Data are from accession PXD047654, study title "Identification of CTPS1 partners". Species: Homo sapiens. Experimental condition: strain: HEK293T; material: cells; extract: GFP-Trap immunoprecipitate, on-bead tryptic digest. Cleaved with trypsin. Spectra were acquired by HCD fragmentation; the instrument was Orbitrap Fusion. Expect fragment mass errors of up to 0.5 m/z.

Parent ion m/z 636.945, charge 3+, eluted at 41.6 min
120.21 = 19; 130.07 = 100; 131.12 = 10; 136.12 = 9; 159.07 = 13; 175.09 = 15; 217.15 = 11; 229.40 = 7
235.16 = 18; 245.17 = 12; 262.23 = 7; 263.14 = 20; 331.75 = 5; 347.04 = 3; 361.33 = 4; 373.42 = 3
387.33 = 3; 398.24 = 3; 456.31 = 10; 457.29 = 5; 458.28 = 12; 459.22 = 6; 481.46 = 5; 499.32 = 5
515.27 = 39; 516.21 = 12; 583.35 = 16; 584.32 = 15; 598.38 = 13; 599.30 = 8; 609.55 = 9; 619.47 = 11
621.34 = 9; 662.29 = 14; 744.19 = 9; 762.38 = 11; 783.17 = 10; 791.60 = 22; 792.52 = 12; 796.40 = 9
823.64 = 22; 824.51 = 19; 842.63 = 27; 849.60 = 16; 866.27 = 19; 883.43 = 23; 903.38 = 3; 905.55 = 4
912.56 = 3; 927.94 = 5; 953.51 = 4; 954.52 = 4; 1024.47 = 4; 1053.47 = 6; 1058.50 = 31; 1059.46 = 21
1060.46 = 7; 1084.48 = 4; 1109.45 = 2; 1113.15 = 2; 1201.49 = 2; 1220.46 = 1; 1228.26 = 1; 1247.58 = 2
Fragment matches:
| m/z | ion |
|---|---|
| 175.09 | y1 +R |
| 262.23 | y2 +S |
| 361.33 | y3 +V |
| 458.28 | y4 +P |
| 515.27 | y5 +G |
| 662.29 | y6 +M(+15.99) |
| 331.75 | y6++ |
| 1201.49 | y10 |
| 263.14 | b2 +FD |
| 398.24 | b7++ |
| 866.27 | b8 +A |
| 1084.48 | b9 +W(+31.99) |
| 1247.58 | b10 +Y |
| 235.16 | a2 |
| 245.17 | y2-NH3 or b2-H2O |
| 136.12 | Y immonium |
| 516.21 | y5 iso1 |
Potential peptides:
- FDSSDRSAW(+31.99)YM(+15.99)GPVSR - 0.90
Chemical formula: C81H117N23O29S
Theoretical neutral mass: 1907.8108 Da
Cleavages seen: 11 of 15
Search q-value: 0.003
Source protein: Crk-like protein (CRKL, P46109)
Taxon: Homo sapiens
Order not fixed by the main ion series: F1-D2, S3-R6